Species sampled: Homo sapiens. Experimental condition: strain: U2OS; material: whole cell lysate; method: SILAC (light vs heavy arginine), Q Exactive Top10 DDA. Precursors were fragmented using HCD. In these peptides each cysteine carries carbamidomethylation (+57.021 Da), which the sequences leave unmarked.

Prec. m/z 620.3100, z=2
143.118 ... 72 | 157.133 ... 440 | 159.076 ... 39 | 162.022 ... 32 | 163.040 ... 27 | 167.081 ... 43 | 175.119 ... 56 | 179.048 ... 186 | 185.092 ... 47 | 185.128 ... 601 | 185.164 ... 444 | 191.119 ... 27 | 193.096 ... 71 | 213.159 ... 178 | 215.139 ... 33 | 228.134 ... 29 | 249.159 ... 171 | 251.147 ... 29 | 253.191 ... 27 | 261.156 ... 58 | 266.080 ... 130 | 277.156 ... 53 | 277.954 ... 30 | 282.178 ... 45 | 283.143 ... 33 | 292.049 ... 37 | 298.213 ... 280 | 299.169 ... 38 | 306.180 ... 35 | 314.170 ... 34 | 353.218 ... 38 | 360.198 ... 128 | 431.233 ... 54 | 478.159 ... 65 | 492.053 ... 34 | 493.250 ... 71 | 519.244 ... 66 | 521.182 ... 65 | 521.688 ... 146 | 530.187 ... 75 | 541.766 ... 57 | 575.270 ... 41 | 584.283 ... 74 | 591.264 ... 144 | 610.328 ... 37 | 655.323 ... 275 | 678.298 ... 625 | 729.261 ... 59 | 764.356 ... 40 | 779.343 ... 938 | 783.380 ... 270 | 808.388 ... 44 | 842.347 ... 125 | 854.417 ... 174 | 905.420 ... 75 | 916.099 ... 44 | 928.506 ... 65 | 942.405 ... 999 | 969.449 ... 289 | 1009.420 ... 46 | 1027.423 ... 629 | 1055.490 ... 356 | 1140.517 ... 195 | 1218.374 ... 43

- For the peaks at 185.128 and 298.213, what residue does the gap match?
  Spacing 113.085 -> leucine or isoleucine (L/I), residue mass 113.084.

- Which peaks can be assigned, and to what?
  175.12: y(1); 360.20: y(3); 431.23: y(4); 591.26: y(5); 678.30: y(6); 779.34: y(7); 942.41: y(8); 1055.49: y(9); 185.13: b(2); 298.21: b(3); 519.24: y(9)-H2O++; 157.13: a(2); 249.16: internal-LY-CO; 277.16: internal-LY

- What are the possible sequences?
  ALLYTSCAGQR
Confidence in the match: confident
Competing matches: none in contention

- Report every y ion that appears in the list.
  y1, y3, y4, y5, y6, y7, y8 and y9.

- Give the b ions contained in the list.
  b2 and b3.

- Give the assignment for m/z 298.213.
  The signal at m/z 298.213 corresponds to b(3), namely the first 3 residues (ALL), charge 1+.